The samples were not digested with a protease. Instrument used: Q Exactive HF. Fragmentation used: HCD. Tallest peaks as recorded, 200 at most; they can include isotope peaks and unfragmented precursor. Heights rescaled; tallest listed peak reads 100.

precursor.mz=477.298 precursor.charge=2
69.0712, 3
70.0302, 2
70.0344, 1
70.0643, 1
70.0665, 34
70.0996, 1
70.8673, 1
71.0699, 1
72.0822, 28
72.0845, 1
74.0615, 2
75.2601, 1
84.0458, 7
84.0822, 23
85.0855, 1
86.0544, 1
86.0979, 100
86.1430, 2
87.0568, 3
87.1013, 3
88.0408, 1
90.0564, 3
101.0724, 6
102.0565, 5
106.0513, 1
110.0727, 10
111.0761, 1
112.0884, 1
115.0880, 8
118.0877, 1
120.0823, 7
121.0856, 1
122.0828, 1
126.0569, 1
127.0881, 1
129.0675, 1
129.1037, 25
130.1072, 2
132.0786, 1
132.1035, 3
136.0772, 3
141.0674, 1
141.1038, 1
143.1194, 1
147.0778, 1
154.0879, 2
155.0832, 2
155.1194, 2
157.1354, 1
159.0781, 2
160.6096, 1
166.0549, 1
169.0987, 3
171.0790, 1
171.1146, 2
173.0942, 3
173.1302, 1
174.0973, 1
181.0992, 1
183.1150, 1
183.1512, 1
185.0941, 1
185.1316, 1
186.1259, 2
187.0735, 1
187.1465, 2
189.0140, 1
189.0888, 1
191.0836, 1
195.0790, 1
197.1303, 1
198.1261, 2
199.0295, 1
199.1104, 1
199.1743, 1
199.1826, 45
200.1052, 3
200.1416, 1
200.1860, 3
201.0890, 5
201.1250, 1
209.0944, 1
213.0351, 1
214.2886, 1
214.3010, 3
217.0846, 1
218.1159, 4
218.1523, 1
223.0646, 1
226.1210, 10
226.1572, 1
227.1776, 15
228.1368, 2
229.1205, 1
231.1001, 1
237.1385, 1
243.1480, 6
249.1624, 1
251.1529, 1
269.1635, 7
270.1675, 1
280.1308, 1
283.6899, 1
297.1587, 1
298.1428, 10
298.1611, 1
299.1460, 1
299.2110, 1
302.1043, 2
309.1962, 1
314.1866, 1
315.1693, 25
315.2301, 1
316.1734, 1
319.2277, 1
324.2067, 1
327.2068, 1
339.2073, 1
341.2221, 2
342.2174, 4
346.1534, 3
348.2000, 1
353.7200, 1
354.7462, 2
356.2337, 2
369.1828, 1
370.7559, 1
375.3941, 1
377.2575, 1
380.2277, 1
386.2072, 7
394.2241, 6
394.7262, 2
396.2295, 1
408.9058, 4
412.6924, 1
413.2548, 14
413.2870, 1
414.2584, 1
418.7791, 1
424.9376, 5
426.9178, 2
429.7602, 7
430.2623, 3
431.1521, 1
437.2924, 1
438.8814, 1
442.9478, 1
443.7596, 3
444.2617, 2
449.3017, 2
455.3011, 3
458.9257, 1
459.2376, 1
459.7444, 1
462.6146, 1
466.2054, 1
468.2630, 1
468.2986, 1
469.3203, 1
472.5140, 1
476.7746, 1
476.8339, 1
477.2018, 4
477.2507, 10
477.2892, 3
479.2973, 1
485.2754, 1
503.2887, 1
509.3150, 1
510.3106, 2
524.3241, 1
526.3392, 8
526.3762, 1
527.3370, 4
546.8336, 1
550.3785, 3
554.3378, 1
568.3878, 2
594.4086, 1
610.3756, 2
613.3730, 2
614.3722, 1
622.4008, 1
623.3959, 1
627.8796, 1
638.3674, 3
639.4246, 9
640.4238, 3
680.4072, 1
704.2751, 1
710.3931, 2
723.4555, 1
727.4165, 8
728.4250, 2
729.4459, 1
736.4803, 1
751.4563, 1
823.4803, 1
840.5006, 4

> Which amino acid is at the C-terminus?
A, alanine.

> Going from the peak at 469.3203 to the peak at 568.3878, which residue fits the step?
Measured gap 99.0675 versus residue mass 99.0684: a match to valine (V).

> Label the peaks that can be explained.
ion	m/z
y1 +A	90.0564
y2 +Q	218.1159
y3 +P	315.1693
y4 +A	386.2072
y5 +V	485.2754
y6 +K	613.3730
y7 +N	727.4165
y8 +L	840.5006
b2 +IL	227.1776
b3 +N	341.2221
b4 +K	469.3203
b5 +V	568.3878
b6 +A	639.4246
b7 +P	736.4803
y2-H2O	200.1052
y2-NH3	201.0890
y3-H2O	297.1587
y3-NH3	298.1428
y4-NH3	369.1828
y7-NH3	710.3931
y8-NH3	823.4803
b4-H2O++	226.1572
b5-H2O	550.3785
b6-NH3	622.4008
a2	199.1826
int. AP-CO	141.1038
int. VA-CO	143.1194
int. AP	169.0987
int. VA	171.1146
int. PQ-CO	198.1261
int. LN-CO	200.1416
int. PQ	226.1210
int. LN	228.1368
int. NK	243.1480
int. KVA	299.2110
int. NKV	342.2174
int. LNK	356.2337
int. VAPQ	396.2295
int. NKVA	413.2548
int. LNKV	455.3011
imm P	70.0643
imm V	72.0822
imm Q-NH3	84.0458
imm K-NH3	84.0822
imm L/I	86.0979
imm N	87.0568
imm Q	101.0724
imm K-NH3 13C	85.0855
imm L/I 13C	87.1013
a2 13C	200.1860
y3-NH3 13C	299.1460
y3 13C	316.1734
int. NKVA 13C	414.2584
y6 13C	614.3722
b6 13C	640.4238
y7 13C	728.4250

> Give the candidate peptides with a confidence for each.
  ILNKVAPQA (0.99)

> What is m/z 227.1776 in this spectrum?
The peak at m/z 227.1776 is the ion b2, which here means the first 2 residues (IL), charge 1+.